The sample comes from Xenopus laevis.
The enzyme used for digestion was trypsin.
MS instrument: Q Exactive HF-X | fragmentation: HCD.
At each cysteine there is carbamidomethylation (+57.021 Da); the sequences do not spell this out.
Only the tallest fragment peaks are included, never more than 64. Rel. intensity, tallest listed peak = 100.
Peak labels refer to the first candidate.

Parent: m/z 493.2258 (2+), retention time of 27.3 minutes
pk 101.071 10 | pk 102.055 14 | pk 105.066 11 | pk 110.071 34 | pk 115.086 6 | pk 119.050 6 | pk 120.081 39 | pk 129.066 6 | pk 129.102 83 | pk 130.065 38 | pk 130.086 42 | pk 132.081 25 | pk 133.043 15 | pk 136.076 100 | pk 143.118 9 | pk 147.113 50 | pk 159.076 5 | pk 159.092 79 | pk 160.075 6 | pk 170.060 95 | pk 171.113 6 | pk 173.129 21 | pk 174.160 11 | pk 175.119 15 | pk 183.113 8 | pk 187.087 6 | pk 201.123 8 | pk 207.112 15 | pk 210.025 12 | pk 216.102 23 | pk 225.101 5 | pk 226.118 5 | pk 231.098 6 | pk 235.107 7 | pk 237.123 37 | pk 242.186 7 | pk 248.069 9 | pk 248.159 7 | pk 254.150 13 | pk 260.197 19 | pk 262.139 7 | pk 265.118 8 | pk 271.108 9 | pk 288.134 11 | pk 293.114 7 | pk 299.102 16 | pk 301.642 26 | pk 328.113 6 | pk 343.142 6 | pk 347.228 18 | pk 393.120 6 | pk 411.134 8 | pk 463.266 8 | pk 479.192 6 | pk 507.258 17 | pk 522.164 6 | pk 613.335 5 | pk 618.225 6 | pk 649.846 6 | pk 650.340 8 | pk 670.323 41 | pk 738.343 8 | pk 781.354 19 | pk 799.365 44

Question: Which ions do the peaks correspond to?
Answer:
102.06 → imm(E)
129.10 → y1-H2O
130.09 → y1-NH3
133.04 → imm(C(cam))
136.08 → imm(Y)
147.11 → y1
159.09 → imm(W)
242.19 → y2-H2O
260.20 → y2
288.13 → a2
347.23 → y3
393.12 → internal-YCS-H2O
411.13 → internal-YCS
479.19 → b3
507.26 → y4
670.32 → y5
781.35 → y6-H2O
799.37 → y6

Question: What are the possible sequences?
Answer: WEYCSLK, high

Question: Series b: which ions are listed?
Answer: b3.

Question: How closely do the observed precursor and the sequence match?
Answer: Calculated m/z 493.2260 implies an error of -0.5 ppm.